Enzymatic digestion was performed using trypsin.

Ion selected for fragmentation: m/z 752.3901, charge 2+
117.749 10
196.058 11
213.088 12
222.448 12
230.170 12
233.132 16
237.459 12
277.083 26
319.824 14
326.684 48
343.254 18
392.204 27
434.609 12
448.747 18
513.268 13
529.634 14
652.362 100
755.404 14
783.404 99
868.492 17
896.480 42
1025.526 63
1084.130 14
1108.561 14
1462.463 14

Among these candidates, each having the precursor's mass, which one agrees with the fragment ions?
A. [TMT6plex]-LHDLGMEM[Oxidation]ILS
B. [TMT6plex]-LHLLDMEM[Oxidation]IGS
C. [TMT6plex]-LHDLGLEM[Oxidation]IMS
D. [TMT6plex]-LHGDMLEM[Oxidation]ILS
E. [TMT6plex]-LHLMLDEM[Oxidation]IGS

[TMT6plex]-LHGDMLEM[Oxidation]ILS, listed as D.

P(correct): 98%
What each peak is: b1 343.254 | b4 652.362 | b5 783.404 | b5++ 392.204 | b6 896.480 | b6++ 448.747 | b7 1025.526 | b7++ 513.268 | b8-CH4SO 1108.561 | a5 755.404 | a6 868.492 | EM[Oxidation] internal 277.083 | intact tag 230.170